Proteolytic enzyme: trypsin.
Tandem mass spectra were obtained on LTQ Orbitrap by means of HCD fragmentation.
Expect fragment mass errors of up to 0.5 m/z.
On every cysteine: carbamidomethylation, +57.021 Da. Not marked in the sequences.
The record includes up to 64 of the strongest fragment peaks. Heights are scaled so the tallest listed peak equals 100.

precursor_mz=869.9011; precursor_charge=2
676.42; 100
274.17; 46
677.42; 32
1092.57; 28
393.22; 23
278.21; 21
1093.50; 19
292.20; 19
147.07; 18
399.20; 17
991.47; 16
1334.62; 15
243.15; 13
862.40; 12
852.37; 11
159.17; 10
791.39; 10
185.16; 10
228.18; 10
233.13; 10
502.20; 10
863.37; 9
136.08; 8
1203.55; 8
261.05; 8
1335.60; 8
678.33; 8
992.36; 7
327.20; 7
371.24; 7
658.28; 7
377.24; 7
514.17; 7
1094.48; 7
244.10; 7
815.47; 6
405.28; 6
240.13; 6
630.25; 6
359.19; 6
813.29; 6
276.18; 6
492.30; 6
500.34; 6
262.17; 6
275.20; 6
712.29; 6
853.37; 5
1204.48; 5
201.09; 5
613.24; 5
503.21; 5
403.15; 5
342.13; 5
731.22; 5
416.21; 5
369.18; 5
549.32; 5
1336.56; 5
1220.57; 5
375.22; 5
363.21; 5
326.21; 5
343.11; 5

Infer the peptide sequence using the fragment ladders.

A precursor at m/z 869.9011 with charge 2+ means a neutral mass of 1737.788 Da.

y ladder as read from the C-terminus, with water plus a proton (19.018) as the base:
y1 147.07: +128.05 = K/Q
y2 278.21: +131.14 = M
y3 393.22: +115.01 = D
y4 492.30: +99.08 = V
y6 676.42: +184.12 = perhaps A + L/I, or P + S (order unknown)
y7 791.39: +114.97 = D
y8 862.40: +71.01 = A
y9 991.47: +129.07 = E
y10 1092.57: +101.10 = T
y11 1220.57: +128.00 = K/Q
y12 1334.62: +114.05 = N
Intact peptide (MH+) less the final y ion: 404.17 = a gap, left open

b fragments, read from the N-terminus, starting with one proton (1.007):
b? 292.20: +291.19 = perhaps C(+57.02) + M, or K/Q + Y (order unknown)
b? 405.28: +113.08 = L/I

What the steps support is <gap 291.19>LN(K/Q)TEAD<gap 184.12>VDM(K/Q); they leave the rest open. I and L are not distinguished.

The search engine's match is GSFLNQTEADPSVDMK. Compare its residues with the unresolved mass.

291.19 Da is GSF, whose residues add up to 291.122.
184.12 Da is PS, whose residues add up to 184.085.
The peptide's calculated mass is 1737.788 Da.

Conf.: very strong, 99%
Fragment annotation:
y1 +K	147.07
y2 +M	278.21
y3 +D	393.22
y4 +V	492.30
y6 +PS	676.42
y7 +D	791.39
y8 +A	862.40
y9 +E	991.47
y10 +T	1092.57
y11 +Q	1220.57
y12 +N	1334.62
b3 +GSF	292.20
b4 +L	405.28
y3-H2O	375.22
y6-H2O	658.28
y11-NH3	1203.55
b3-H2O	274.17
b5-NH3	502.20
b6-NH3	630.25
a4	377.24
y6 13C	677.42
y9 13C	992.36
y10 13C	1093.50
y11-NH3 13C	1204.48
y12 13C	1335.60